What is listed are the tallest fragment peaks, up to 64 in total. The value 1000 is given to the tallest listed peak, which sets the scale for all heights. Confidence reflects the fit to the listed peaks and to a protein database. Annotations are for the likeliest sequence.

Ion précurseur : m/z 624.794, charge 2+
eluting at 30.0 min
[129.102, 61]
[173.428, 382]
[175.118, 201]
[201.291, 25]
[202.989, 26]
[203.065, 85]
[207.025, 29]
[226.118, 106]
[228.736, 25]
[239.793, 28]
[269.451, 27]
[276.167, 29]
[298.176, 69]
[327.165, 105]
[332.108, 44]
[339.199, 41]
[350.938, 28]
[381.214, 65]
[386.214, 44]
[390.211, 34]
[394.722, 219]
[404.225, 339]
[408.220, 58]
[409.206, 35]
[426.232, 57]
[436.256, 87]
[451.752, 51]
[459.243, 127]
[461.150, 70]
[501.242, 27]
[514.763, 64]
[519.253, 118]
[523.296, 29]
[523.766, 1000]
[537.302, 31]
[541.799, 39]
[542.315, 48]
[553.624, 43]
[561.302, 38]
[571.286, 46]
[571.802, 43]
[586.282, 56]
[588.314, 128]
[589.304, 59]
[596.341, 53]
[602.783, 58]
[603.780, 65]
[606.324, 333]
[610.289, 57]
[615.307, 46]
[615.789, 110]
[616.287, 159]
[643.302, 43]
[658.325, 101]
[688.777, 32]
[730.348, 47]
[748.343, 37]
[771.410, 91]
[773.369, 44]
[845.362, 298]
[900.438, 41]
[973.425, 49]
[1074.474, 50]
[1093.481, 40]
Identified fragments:
| m/z | ion |
|---|---|
| 175.12 | y1 |
| 276.17 | y2 |
| 404.23 | y3 |
| 519.25 | y4 |
| 394.72 | y6 2+ |
| 459.24 | y7 2+ |
| 523.77 | y8 2+ |
| 203.07 | b2 |
| 332.11 | b3 |
| 461.15 | b4 |
| 845.36 | b7 |
| 973.43 | b8 |
| 1074.47 | b9 |
| 386.21 | y3-H2O |
| 501.24 | y4-H2O |
| 658.33 | y5-NH3 |
| 771.41 | y6-NH3 |
| 514.76 | y8-H2O 2+ |
| 615.79 | parent-H2O 2+ |
| 616.29 | parent-NH3 2+ |
Top candidate: SDEELRDQTR
Confidence in the match: confident, 99%
Modifications: none
Chemical formula: C48H81N17O22
Bond coverage: 7 of 9
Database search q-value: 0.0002

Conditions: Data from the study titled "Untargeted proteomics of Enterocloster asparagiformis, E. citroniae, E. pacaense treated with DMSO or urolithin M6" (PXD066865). Sample details: material: cell lysate; treatment: vehicle (DMSO); time: 4 h. The peptides result from digestion with trypsin. Note that the instrument was Orbitrap Fusion.